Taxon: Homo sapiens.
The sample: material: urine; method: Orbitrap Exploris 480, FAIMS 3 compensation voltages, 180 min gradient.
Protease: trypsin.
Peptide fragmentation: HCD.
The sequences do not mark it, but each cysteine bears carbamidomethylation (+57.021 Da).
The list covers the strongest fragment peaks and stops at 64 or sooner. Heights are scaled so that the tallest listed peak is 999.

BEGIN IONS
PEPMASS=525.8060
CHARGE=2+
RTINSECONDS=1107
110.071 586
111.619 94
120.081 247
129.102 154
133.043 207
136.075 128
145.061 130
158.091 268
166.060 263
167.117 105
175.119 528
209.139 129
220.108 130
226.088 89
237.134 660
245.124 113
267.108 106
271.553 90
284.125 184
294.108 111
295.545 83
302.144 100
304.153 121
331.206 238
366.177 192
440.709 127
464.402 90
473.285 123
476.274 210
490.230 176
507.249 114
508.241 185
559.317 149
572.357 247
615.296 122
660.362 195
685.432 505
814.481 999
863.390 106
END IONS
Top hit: VHELVVQAR
Match confidence: 0.99
Mods: none
Formula: C46H79N15O13
Precursor error: -0.7 ppm
Share of listed intensity explained: 54%
Protein's organism: Homo sapiens
Annotated peaks:
mz,ion
175.119,y(1)+
473.285,y(4)+
572.357,y(5)+
685.432,y(6)+
814.481,y(7)+
476.274,y(8)++
237.134,b(2)+
366.177,b(3)+
158.091,y(1)-NH3+
209.139,a(2)+
267.108,int HE
110.071,immonium H